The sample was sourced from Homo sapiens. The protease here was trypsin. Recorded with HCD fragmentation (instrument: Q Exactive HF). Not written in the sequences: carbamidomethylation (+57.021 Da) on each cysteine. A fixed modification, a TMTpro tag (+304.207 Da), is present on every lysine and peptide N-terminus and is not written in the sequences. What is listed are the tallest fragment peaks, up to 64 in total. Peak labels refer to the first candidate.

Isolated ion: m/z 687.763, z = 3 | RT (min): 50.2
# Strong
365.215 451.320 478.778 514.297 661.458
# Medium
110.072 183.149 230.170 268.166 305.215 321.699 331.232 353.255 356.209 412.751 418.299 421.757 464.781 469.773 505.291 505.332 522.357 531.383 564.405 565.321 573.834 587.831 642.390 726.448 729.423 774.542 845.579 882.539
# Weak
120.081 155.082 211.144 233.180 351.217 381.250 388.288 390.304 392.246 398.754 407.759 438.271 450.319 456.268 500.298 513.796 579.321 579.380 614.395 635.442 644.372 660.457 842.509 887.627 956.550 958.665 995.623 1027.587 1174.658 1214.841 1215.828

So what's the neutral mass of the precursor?
By the relation M = (m/z − 1.00728) × 3, M is 2060.267 Da.

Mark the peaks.
mz,ion
451.32,y1 +K
564.41,y2 +I
661.46,y3 +P
331.23,y3^2
774.54,y4 +L
887.63,y5 +L
392.25,b1 +S
505.33,b2 +L
642.39,b3 +H
321.70,b3^2
729.42,b4 +S
365.22,b4^2
842.51,b5 +L
421.76,b5^2
956.55,b6 +N
478.78,b6^2
1027.59,b7 +A
514.30,b7^2
1174.66,b8 +F
587.83,b8^2
644.37,b9^2 +L
356.21,b4-18^2
412.75,b5-18^2
469.77,b6-18^2
505.29,b7-18^2
579.32,b8-17^2
614.40,a3
183.15,LP-28 internal
211.14,LP internal
110.07,imm. H
120.08,imm. F
305.22,tag ion

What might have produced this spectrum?
SLHSLNAFLLPIK (confident, 99%)